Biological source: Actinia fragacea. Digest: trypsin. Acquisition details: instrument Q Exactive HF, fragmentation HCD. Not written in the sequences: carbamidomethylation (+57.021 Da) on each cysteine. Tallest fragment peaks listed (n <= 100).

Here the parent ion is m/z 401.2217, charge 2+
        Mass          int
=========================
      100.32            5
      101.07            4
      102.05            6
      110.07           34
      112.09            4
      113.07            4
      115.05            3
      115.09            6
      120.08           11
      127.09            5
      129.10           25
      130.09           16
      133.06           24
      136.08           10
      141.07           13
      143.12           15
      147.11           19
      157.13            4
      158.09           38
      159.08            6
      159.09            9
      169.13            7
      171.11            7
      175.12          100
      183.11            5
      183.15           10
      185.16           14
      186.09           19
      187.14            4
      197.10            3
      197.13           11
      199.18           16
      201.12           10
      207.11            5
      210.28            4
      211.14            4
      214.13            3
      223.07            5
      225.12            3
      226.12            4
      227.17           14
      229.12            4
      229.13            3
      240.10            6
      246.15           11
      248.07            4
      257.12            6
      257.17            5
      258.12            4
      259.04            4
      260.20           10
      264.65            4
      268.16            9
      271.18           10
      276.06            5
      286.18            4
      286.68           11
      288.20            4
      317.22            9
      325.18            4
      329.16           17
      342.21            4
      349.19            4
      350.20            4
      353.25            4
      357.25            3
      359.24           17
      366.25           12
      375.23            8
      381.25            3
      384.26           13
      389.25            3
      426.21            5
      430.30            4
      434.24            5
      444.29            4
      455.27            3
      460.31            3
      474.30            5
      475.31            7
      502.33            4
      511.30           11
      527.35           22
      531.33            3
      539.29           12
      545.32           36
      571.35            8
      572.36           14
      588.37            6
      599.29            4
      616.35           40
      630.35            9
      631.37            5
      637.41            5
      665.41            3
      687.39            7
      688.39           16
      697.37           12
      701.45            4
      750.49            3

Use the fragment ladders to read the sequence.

The neutral mass is 800.429 Da for the 2+ precursor at m/z 401.2217.

y series, read from the C-terminus, starting from water plus a proton (19.018):
y1 175.12: +156.10 = R
y2 246.15: +71.03 = A
y3 359.24: +113.09 = L/I
y4 545.32: +186.08 = W
y5 616.35: +71.03 = A
y6 687.39: +71.04 = A
Remainder from the last y ion to MH+: 114.05 = N

With a proton (1.007) as the starting point, the b ladder from the N-terminus reads:
b2 186.09: +185.08 = a gap that fits A + N, or G + Q (order open)
b3 257.12: +71.03 = A

NAAWLAR is the matched peptide, and its calculated mass is 800.429 Da. These steps cannot tell L from I.

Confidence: very strong, 99%
Fragment annotation: {"175.12": "y1", "616.35": "y5", "158.09": "a2", "545.32": "y4", "186.09": "b2", "359.24": "y3", "246.15": "y2", "159.09": "imm. W", "687.39": "y6", "240.10": "b3-NH3", "257.12": "b3", "264.65": "y4-NH3(2+)", "112.09": "imm. R-NH3", "342.21": "y3-NH3", "229.13": "a3"}